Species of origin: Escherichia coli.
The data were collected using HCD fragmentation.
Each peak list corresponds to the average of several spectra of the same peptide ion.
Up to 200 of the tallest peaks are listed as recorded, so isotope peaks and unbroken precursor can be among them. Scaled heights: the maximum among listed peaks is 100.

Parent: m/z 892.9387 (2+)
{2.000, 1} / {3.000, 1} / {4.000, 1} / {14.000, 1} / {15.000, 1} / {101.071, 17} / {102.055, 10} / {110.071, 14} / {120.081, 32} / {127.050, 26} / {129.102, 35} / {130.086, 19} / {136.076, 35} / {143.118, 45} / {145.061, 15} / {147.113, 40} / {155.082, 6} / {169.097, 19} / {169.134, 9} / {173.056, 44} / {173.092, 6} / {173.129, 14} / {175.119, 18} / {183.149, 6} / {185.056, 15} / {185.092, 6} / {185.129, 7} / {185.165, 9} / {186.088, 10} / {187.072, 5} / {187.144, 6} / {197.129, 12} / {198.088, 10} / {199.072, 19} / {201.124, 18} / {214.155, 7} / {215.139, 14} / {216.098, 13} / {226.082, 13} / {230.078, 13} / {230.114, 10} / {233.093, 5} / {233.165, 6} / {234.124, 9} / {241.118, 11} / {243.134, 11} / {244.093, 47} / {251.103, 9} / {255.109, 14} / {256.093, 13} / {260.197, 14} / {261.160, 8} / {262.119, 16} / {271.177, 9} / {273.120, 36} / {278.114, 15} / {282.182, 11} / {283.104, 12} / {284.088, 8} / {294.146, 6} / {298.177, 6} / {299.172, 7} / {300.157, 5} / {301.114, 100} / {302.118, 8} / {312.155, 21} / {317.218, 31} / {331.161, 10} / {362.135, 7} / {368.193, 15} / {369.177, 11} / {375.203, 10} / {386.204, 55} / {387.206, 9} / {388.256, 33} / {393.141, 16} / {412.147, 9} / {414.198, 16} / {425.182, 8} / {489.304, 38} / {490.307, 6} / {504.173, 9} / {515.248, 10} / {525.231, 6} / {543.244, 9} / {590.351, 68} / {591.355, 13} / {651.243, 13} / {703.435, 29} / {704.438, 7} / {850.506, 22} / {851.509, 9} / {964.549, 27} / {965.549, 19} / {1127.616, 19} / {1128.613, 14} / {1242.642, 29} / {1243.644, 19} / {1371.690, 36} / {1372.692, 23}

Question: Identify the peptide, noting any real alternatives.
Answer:
1. N(deam)GAGIEN(deam)YNFITTAGLK (99%)

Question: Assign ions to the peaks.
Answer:
102.055: Imm-E
120.081: Imm-F
129.102: y1-H2O
130.086: y1-NH3
136.076: Imm-Y
145.061: a2
147.113: y1
155.082: internal TA-H2O
173.056: b2
173.092: internal TA
186.088: internal GAG
187.144: internal IT-CO
197.129: internal IT-H2O
215.139: internal IT
216.098: a3
226.082: b3-H2O
230.114: internal TAG
233.165: internal FI-CO
234.124: internal NF-CO
243.134: internal IE
244.093: b3
260.197: y2
261.160: internal FI
262.119: internal NF
273.120: a4
278.114: internal YN
283.104: b4-H2O
284.088: b4-NH3
299.172: internal GAGI
300.157: internal GIE
301.114: b4
302.118: b4 isotope
317.218: y3
331.161: internal TTAG
375.203: internal NFI
386.204: a5
387.206: a5 isotope
388.256: y4
393.141: internal N(deam)YN
414.198: b5
425.182: internal YNF
489.304: y5
490.307: y5 isotope
515.248: a6
525.231: b6-H2O
543.244: b6
590.351: y6
591.355: y6 isotope
703.435: y7
704.438: y7 isotope
850.506: y8
851.509: y8 isotope
964.549: y9
965.549: y9 isotope
1127.616: y10
1128.613: y10 isotope
1242.642: y11
1243.644: y11 isotope
1371.690: y12
1372.692: y12 isotope

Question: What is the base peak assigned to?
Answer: m/z 301.114 is b4: the first 4 residues (NGAG), charge 1+.

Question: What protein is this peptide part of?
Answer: Outer membrane protease OmpP (ompP, P34210), residues 296 to 312; number of other genes with the same peptide: 1.

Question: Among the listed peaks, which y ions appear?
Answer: y1, y2, y3, y4, y5, y6, y7, y8, y9, y10, y11 and y12.